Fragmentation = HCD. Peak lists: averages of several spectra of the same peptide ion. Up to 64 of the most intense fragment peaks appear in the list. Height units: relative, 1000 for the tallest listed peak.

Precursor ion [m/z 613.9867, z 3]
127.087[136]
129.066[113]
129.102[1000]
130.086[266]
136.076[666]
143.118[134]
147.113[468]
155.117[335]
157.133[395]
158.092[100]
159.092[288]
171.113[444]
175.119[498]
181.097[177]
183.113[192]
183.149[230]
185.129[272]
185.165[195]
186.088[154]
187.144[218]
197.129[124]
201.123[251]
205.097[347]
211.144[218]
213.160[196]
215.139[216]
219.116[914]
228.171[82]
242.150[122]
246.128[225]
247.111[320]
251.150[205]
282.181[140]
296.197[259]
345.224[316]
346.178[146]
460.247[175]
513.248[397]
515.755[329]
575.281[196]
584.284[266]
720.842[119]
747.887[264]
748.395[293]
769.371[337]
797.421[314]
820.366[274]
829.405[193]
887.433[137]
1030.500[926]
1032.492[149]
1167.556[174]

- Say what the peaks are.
  158.092  y1-NH3
175.119  y1
183.113  b2-CH4SO
219.116  a2
247.111  b2
282.181  b3-CH4SO
345.224  y3
346.178  b3
460.247  y4
515.755  y9++
575.281  y5
584.284  y10++
747.887  y13++
748.395  y13++ 13C
797.421  y14++
820.366  y7
1030.500  y9
1167.556  y10

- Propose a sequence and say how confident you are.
    M(+15.99)VVTLIHPIAM(+43.01)DDGLR (prob. 0.99)